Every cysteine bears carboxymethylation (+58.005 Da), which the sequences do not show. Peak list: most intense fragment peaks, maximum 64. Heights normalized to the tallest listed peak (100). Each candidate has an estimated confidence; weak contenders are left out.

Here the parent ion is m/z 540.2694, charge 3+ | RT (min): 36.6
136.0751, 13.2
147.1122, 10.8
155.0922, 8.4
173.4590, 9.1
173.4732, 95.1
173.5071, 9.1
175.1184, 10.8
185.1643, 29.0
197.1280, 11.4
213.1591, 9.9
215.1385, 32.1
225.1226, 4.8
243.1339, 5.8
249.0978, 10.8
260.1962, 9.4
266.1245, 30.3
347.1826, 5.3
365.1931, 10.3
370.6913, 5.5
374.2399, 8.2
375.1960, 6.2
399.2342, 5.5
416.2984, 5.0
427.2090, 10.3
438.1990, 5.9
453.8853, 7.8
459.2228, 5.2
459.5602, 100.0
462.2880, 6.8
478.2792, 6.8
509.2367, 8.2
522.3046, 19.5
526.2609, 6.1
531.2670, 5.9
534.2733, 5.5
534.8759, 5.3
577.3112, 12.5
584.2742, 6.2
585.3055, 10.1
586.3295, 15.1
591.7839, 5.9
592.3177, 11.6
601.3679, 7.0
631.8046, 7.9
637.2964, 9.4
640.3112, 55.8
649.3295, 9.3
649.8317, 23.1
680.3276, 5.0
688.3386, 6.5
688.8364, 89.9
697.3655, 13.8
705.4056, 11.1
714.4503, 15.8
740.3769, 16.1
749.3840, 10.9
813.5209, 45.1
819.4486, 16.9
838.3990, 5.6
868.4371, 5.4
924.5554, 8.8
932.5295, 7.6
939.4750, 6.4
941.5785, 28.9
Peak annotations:
175.1184 y1 +R
416.2984 y3 +IK
577.3112 y4 +C
740.3769 y5 +Y
370.6913 y5^2
868.4371 y6 +Q
939.4750 y7 +A
534.2733 y8^2 +Q
591.7839 y9^2 +D
640.3112 y10^2 +P
427.2090 y10^3
688.8364 y11^2 +P
459.5602 y11^3
243.1339 b2 +EL
680.3276 b6
631.8046 y10-NH3^2
225.1226 b2-H2O
215.1385 a2
438.1990 internal PPDQ
509.2367 internal PPDQA
637.2964 internal PPDQAQ
136.0751 Y immonium
Matches:
1. ELPPDQAQYCIKR, 99%
Mods: only the fixed ones
Formula: C70H111N19O23S
Monoisotopic mass: 1617.7821 Da
Mass error: +2.6 ppm
Matched intensity: 42%
Bonds covered: 10 of 12
Protein match: F-actin cross-linking protein (ACTN2, F1RHL9)
Taxon: Sus scrofa
Observed mass: 1617.786 Da
Looks chimeric with: HQVININLK, 2+, precursor 539.82. Ions: y1 147.1122, y2 260.1962, b2 266.1245, b3 365.1931, y3 374.2399, b4 478.2792, b5 592.3177, y5 601.3679, b6 705.4056, y6 714.4503, y7 813.5209, b7 819.4486, b8 932.5295, y8 941.5785

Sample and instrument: The biological material was derived from Sus scrofa. Experimental condition: material: vocal fold; treatment: native (not decellularized). Protease: trypsin. Source instrument: Orbitrap Fusion.